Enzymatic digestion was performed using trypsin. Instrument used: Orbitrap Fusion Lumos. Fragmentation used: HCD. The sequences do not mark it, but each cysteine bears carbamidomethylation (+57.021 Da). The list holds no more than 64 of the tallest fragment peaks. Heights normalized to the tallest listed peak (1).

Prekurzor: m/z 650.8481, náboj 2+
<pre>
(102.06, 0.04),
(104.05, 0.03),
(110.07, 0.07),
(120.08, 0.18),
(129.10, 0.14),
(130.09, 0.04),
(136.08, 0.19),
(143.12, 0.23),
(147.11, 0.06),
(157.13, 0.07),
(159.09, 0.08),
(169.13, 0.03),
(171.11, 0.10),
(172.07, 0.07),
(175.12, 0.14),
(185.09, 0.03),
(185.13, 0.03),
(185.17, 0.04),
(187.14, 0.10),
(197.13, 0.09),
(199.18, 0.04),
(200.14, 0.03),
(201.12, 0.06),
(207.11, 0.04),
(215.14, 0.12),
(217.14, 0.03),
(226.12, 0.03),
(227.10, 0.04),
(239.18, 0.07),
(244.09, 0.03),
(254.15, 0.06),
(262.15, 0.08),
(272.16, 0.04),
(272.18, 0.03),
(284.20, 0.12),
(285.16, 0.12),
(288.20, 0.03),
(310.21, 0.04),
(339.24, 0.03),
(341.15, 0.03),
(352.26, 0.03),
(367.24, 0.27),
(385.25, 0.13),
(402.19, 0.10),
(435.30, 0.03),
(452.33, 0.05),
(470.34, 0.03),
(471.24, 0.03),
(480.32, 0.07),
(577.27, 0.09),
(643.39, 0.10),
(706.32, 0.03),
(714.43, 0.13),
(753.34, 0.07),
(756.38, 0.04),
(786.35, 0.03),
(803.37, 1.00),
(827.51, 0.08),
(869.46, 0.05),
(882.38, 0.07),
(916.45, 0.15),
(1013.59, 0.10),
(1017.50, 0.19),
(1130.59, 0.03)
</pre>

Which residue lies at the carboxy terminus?
Arginine (R)

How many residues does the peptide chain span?
11 amino acid residues.

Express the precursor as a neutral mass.
1299.682 Da. Working: subtract the proton mass 1.00728 from the m/z, then multiply by 2.

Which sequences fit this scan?
GLLTLPEWESR - 99%

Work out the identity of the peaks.
175.12 y1 | 262.15 y2 | 577.27 y4 | 706.32 y5 | 803.37 y6 | 402.19 y6^2 | 916.45 y7 | 1017.50 y8 | 1130.59 y9 | 171.11 b2 | 284.20 b3 | 385.25 b4 | 786.35 y6-NH3 | 367.24 b4-H2O | 480.32 b5-H2O | 143.12 a2 | 187.14 int. LT-CO | 197.13 int. LT-H2O | 215.14 int. LT | 227.10 int. PE | 102.06 imm. E | 159.09 imm. W
Apparently also in the isolation window: NGIWLAGGGALLR [z=2] - 172.07 b2 | 285.16 b3 | 288.20 y2 | 471.24 b4 | 643.39 y7 | 714.43 y8 | 827.51 y9 | 1013.59 y10